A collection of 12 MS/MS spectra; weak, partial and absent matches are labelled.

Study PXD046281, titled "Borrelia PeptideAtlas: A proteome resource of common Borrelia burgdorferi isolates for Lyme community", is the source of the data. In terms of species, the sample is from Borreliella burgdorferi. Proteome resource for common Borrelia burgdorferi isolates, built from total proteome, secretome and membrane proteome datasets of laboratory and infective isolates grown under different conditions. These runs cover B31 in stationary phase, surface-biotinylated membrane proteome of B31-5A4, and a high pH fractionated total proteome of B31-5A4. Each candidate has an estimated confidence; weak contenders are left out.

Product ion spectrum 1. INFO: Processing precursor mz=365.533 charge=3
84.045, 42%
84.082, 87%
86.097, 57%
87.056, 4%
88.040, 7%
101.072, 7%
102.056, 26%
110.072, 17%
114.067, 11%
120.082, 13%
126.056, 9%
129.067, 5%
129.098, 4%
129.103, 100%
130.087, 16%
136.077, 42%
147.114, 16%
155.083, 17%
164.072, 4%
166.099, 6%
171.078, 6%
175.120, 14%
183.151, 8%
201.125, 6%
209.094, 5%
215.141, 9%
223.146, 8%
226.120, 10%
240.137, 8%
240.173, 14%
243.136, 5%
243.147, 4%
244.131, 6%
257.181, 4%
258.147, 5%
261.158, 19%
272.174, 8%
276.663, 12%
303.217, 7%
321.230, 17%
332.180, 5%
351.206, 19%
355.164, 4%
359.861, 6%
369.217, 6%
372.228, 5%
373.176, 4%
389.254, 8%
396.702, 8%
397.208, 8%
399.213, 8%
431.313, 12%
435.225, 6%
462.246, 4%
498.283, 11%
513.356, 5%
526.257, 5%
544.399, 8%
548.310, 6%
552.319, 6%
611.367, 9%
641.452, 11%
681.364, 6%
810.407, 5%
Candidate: unknown

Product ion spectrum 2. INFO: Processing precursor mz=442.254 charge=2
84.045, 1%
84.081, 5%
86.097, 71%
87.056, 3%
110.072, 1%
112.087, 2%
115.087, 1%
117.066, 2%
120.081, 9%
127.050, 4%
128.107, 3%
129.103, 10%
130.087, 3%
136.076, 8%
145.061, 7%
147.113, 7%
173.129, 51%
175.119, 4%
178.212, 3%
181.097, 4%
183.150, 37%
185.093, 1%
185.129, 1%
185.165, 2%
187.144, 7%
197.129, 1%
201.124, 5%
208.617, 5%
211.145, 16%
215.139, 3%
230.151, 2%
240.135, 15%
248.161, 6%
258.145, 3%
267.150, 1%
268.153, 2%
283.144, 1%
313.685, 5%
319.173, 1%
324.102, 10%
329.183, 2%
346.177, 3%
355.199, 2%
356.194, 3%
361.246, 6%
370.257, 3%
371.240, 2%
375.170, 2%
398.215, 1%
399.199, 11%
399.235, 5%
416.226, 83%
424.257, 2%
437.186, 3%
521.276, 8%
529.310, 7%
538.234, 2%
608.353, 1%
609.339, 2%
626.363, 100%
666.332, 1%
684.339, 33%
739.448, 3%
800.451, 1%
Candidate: [+42.0106]-TLPIPSGR picked at isotope +1
Probability: 0.90
Marked peaks: imm L/I = 86.097, imm R-NH3 = 112.087, SG-CO internal = 117.066, SG-H2O internal = 127.050, SG internal = 145.061, y1 = 175.119, LP-CO internal = 183.150, PS internal = 185.093, y4++ = 208.617, LP internal = 211.145, y6++ = 313.685, y3 = 319.173, IPSG internal = 355.199, y4-H2O = 398.215, y4-NH3 = 399.199, y4 = 416.226, y5 = 529.310, y6-H2O = 608.353, y6-NH3 = 609.339, y6 = 626.363, y7 = 739.448

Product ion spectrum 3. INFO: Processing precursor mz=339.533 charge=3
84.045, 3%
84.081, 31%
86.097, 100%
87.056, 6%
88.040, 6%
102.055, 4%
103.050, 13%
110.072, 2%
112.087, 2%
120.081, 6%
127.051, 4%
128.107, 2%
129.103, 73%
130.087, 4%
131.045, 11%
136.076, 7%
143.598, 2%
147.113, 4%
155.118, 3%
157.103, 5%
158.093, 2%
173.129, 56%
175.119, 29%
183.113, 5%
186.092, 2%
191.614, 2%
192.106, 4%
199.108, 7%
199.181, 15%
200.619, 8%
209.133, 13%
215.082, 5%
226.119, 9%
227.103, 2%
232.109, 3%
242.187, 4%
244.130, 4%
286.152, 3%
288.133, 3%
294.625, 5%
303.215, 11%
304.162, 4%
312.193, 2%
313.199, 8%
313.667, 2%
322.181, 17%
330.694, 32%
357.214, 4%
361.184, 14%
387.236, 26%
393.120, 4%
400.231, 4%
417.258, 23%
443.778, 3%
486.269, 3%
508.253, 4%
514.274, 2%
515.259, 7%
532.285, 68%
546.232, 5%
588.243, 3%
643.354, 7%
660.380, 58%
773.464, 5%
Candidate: [+42.0106]-SLIKDNKR picked at isotope +1
Probability: 0.90
Marked peaks: imm K-NH3 = 84.081, imm L/I = 86.097, imm N = 87.056, imm D = 88.040, a1 = 102.055, imm R-NH3 = 112.087, y2-NH3++ = 143.598, y1-NH3 = 158.093, y1 = 175.119, y3-NH3++ = 200.619, y3++ = 209.133, IK internal = 242.187, KD internal = 244.130, y2 = 303.215, y5-NH3++ = 322.181, y5++ = 330.694, IKD internal = 357.214, y6++ = 387.236, y3-NH3 = 400.231, y3 = 417.258, y7++ = 443.778, KDNK internal = 486.269, y4-H2O = 514.274, y4-NH3 = 515.259, y4 = 532.285, y5-NH3 = 643.354, y5 = 660.380, y6 = 773.464

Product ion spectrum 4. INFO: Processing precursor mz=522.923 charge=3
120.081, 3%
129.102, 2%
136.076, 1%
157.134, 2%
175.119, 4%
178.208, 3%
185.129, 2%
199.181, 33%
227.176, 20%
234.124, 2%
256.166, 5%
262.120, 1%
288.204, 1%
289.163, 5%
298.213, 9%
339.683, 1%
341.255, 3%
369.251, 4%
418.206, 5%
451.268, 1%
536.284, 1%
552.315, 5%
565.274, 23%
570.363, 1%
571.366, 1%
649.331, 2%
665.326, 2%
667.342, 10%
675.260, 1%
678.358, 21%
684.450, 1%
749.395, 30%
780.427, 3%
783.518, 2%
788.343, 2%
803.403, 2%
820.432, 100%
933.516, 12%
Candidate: none found

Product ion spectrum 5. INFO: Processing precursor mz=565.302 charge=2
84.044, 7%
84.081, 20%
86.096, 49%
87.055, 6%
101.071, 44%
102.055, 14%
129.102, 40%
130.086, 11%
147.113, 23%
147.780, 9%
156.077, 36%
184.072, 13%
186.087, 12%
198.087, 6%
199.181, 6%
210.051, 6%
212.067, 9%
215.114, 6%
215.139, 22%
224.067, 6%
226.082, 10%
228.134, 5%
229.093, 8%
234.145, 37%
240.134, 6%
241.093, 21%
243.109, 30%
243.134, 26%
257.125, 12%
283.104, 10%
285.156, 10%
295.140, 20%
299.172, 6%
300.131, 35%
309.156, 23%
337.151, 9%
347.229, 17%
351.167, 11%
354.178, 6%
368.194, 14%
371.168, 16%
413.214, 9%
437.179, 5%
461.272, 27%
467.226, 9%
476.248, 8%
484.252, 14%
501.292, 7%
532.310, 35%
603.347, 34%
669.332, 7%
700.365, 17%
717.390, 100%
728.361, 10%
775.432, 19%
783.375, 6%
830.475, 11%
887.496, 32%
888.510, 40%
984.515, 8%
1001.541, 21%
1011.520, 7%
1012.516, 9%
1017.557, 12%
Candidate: none found

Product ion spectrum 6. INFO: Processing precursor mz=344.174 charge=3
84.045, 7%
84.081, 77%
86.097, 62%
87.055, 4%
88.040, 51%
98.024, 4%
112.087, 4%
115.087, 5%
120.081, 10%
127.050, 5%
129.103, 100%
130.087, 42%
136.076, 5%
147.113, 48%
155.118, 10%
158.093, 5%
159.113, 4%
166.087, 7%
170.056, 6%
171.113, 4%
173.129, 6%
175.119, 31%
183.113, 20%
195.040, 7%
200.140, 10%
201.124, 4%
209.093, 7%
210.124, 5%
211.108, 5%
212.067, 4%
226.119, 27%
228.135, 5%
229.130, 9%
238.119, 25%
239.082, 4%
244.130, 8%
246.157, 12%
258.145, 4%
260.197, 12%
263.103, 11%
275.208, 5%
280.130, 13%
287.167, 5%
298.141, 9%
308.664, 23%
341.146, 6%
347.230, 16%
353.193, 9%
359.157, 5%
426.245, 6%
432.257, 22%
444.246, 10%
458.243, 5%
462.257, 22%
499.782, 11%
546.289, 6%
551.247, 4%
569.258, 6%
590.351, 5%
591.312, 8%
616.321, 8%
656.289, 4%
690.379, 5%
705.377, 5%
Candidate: N[+0.9840]IN[+0.9840]QPSN[+0.9840]LK
Probability: 0.50
Also possible: NIN[+0.9840]Q[+0.9840]PSN[+0.9840]LK (confidence 0.40); N[+0.9840]INQ[+0.9840]PSN[+0.9840]LK (confidence 0.05)
Marked peaks (top candidate): imm Q-NH3 = 84.045, imm K-NH3 = 84.081, imm L/I = 86.097, a1 = 88.040, y1-H2O = 129.103, y1-NH3 = 130.087, y1 = 147.113, a2 = 201.124, b2-H2O = 211.108, y2 = 260.197, N[+0.9840]QP internal = 341.146, y4-H2O = 444.246, y8++ = 458.243, y4 = 462.257, b5-H2O = 551.247, b5 = 569.258, b6 = 656.289

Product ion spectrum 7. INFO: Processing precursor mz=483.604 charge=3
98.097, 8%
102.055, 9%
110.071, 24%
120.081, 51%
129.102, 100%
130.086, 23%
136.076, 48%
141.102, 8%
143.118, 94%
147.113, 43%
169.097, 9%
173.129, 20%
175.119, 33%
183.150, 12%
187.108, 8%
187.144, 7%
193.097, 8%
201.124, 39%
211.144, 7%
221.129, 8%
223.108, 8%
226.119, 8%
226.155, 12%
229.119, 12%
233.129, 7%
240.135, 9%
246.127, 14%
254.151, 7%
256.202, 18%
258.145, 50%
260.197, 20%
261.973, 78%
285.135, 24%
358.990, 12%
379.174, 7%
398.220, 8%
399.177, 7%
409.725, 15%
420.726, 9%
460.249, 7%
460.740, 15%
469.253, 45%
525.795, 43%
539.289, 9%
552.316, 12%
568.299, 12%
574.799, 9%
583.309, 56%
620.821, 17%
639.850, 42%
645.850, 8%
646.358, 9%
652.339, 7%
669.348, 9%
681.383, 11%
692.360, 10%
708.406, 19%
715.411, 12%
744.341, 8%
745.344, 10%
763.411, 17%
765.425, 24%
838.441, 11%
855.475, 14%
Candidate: [+42.0106]-KLN[+0.9840]KSN[+0.9840]AEFLLK
Probability: 0.99
Marked peaks: imm E = 102.055, imm F = 120.081, y1-H2O = 129.102, y1-NH3 = 130.086, a1 = 143.118, y1 = 147.113, y3++ = 187.144, a2 = 256.202, y2 = 260.197, y9++ = 525.795, y10-NH3++ = 574.799, y10++ = 583.309, y11++ = 639.850

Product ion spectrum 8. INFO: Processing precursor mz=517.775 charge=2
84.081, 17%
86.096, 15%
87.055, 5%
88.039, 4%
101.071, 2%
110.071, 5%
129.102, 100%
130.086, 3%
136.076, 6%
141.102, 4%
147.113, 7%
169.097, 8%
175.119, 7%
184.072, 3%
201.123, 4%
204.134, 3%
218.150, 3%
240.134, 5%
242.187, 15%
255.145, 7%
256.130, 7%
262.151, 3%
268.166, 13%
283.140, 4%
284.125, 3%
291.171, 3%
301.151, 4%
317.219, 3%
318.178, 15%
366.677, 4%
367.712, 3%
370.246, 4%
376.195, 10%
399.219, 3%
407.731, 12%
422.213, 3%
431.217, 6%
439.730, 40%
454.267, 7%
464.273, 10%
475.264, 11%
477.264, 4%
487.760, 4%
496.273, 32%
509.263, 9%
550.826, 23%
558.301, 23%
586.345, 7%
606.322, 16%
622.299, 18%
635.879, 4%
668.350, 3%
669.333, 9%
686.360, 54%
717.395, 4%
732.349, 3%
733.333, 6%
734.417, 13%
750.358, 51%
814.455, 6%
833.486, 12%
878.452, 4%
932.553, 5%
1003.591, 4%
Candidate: [+42.0106]-LKQM[+15.9949]VNSR picked at isotope +1
Probability: 0.90
Marked peaks: imm K-NH3 = 84.081, imm L/I = 86.096, imm N = 87.055, imm Q = 101.071, y1 = 175.119, y2 = 262.151, VNS-H2O internal = 283.140, VNS internal = 301.151, y6-H2O++ = 366.677, y3 = 376.195, y7-CH4SO++ = 407.731, y7-NH3++ = 431.217, y7++ = 439.730, y4 = 475.264, y5-CH4SO = 558.301, y5 = 622.299, y6-CH4SO = 686.360, y6-H2O = 732.349, y6-NH3 = 733.333, y6 = 750.358, y7-CH4SO = 814.455, y7 = 878.452

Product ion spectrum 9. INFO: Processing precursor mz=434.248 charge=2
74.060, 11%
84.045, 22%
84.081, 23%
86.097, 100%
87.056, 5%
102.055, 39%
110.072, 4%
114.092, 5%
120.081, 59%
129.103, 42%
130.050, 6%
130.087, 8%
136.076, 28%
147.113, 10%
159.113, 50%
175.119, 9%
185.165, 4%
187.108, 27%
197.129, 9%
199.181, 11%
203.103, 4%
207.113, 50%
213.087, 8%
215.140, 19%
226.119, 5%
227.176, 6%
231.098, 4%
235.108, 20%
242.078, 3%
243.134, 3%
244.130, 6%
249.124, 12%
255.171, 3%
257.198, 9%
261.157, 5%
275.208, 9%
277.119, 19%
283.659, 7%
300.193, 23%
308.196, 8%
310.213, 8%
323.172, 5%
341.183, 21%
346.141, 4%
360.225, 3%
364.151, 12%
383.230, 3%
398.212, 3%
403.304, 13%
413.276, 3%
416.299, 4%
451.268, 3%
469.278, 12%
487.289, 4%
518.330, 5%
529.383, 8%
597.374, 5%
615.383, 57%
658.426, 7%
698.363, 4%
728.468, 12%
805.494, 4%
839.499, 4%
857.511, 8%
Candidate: no confident match

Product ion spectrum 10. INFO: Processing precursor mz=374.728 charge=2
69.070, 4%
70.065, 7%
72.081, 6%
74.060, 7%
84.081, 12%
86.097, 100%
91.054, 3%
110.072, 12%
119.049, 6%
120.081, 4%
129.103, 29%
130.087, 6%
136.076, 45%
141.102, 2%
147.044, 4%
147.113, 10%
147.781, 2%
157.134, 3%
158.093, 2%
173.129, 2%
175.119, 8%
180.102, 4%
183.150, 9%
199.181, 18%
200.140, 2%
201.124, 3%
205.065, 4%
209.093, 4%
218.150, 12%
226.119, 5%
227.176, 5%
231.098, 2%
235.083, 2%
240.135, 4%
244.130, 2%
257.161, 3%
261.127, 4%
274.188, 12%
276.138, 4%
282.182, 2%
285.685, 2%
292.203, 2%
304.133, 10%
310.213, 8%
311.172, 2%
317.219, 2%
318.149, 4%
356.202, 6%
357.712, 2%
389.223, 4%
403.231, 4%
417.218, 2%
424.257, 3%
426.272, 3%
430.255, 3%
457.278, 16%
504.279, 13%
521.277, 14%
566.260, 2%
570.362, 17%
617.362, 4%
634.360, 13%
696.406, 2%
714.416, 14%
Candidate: ILM[+15.9949]GVAK picked at isotope +1
Probability: 0.99
Marked peaks: imm V = 72.081, imm K-NH3 = 84.081, imm L/I = 86.097, y1-H2O = 129.103, y1-NH3 = 130.087, y1 = 147.113, a2 = 199.181, y2-H2O = 200.140, y2-NH3 = 201.124, y2 = 218.150, b2 = 227.176, M[+15.9949]GV internal = 304.133, b3-CH4SO = 310.213, y3 = 317.219, LM[+15.9949]G internal = 318.149, b3-H2O = 356.202, LM[+15.9949]GV internal = 417.218, y5-CH4SO = 457.278, y5 = 521.277, y6-CH4SO = 570.362, y6 = 634.360

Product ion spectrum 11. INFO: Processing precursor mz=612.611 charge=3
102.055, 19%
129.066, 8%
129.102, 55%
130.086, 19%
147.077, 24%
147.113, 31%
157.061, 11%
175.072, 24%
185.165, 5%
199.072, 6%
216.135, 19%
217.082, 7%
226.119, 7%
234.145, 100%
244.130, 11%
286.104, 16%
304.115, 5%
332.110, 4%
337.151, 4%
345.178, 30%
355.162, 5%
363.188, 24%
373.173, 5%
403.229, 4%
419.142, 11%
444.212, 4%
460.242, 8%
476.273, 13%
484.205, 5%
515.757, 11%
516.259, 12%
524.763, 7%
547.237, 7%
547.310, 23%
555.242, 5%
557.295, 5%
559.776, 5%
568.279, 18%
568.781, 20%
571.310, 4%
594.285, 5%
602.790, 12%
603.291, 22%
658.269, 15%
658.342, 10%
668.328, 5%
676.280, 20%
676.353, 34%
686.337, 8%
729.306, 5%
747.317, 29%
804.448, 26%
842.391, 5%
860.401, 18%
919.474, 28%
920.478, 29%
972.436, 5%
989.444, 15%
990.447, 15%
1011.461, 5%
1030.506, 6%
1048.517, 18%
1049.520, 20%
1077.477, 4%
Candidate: no confident match

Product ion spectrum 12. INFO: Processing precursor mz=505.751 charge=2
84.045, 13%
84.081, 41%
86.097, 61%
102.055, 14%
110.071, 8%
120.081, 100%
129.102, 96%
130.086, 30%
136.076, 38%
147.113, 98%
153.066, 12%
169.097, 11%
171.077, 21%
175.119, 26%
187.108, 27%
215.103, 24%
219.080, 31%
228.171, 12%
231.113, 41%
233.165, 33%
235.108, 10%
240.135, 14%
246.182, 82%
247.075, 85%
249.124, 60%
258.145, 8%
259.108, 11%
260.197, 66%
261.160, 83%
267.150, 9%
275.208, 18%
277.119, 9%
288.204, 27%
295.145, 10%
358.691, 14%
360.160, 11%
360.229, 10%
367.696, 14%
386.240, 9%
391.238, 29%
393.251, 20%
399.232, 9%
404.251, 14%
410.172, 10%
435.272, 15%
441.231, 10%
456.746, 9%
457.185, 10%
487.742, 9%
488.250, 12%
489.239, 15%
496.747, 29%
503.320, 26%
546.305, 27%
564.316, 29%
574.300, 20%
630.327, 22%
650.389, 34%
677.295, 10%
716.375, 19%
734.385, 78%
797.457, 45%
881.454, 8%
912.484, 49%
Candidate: [+42.0106]-FSN[+0.9840]IN[+0.9840]MLK
Probability: 0.75
Also possible: [+42.0106]-FSNIN[+0.9840]MLK picked at isotope +1 (confidence 0.10)
Marked peaks (top candidate): imm K-NH3 = 84.081, imm L/I = 86.097, imm F = 120.081, y1-H2O = 129.102, y1-NH3 = 130.086, y1 = 147.113, a2 = 249.124, b2-H2O = 259.108, y2 = 260.197, b2 = 277.119, IN[+0.9840]M internal = 360.160, y6++ = 367.696, y3 = 391.238, y4-H2O = 488.250, y4-NH3 = 489.239, parent-H2O++ = 496.747